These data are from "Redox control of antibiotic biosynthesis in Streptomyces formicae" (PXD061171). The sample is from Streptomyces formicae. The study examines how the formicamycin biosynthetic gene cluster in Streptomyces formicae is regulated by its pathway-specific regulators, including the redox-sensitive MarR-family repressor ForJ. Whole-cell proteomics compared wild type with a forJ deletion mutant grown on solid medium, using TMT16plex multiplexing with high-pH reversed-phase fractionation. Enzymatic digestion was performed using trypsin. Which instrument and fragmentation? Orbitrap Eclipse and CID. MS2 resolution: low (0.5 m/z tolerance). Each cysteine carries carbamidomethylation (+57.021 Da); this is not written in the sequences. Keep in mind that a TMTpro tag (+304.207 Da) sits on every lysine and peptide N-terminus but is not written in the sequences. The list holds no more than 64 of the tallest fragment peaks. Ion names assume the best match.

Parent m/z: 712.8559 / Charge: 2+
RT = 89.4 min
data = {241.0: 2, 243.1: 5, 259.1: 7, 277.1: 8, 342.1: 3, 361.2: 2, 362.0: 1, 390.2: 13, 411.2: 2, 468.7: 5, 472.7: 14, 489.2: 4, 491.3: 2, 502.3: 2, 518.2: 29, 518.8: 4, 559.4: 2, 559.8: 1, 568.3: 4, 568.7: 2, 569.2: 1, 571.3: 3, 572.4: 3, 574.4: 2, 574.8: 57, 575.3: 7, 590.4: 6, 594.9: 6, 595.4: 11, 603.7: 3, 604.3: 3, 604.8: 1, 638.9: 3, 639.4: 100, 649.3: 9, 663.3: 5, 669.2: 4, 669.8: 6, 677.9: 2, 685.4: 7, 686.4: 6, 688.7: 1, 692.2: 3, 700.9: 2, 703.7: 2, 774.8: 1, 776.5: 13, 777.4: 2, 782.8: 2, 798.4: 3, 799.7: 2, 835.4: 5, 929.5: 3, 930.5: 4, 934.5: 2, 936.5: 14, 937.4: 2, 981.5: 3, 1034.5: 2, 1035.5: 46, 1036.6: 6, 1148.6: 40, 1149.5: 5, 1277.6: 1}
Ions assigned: 277.1 y2 +EE | 390.2 y3 +L | 489.2 y4 +V | 649.3 y5 +C | 835.4 y6 +W | 590.4 b3 +GEV | 776.5 b4 +W | 936.5 b5 +C | 1035.5 b6 +V | 1148.6 b7 +L | 1277.6 b8 +E | 259.1 y2-H2O | 777.4 b4 isotope | 937.4 b5 isotope | 1036.6 b6 isotope | 1149.5 b7 isotope
Best hit: GEVWCVLEE
ID confidence: almost certain, 99%
Calculated mass: 1423.6978 Da; Error: -0.4 ppm; Intensity explained: 35%; Backbone bonds with an ion: 6 of 8; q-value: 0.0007; Specificity: one end was not made by the enzyme; Order not shown by the fragments: G1-V3